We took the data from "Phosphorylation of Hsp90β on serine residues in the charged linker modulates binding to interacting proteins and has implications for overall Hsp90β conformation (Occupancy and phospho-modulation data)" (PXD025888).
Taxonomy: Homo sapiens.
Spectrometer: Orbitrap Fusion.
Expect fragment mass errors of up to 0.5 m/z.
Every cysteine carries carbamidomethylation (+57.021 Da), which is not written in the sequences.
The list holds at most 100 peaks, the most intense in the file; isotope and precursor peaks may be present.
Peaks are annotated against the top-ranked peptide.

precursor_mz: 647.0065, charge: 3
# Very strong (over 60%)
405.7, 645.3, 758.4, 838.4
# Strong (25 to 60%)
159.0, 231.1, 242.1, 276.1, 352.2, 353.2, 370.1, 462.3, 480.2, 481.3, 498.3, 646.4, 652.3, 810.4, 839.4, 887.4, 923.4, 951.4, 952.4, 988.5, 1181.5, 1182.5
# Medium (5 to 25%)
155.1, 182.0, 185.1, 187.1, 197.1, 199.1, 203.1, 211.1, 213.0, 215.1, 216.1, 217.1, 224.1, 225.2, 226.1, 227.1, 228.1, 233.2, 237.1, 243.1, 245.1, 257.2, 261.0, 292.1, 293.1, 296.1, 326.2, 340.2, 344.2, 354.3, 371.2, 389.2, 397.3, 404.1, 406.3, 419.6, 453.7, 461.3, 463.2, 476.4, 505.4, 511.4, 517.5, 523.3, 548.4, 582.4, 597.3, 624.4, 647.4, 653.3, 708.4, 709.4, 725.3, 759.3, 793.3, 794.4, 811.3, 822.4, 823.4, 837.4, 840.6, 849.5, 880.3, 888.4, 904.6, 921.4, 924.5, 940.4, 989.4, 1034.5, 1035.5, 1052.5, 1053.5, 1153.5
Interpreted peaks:
155.1: y1 +K[Label:13C(6)15N(2)]
370.1: y3 +QS
498.3: y4 +Q
758.4: y6 +LF
887.4: y7 +E
988.5: y8 +T
523.3: b4
652.3: b5 +E
838.4: b6 +W
419.6: b6^2
951.4: b7 +L
476.4: b7^2
1052.5: b8 +T
1181.5: b9 +E
480.2: y4-H2O
1034.5: b8-H2O
224.1: b2-H2O or y2-H2O
242.1: y2 or b2
849.5: y13^2 or b13^2
159.0: W immonium
371.2: y3 isotope
653.3: b5 isotope
759.3: y6 isotope
839.4: b6 isotope
888.4: y7 isotope
952.4: b7 isotope
989.4: y8 isotope
1035.5: b8-H2O isotope
1182.5: b9 isotope
Sequence: LQDR[Label:13C(6)15N(4)]EWLTELFQQSK[Label:13C(6)15N(2)] (secure)
Mods: a heavy SILAC label on R4 and a heavy SILAC label on K15
Chemical formula: C74[13C]12H133N17[15N]6O27
Theoretical neutral mass: 1937.9966 Da
Precursor error: +0.6 ppm
Explained intensity: 40%
Cleavages seen: 9 of 14
Protein match: Eukaryotic translation initiation factor 4 gamma 2 (EIF4G2, P78344)
Organism: Homo sapiens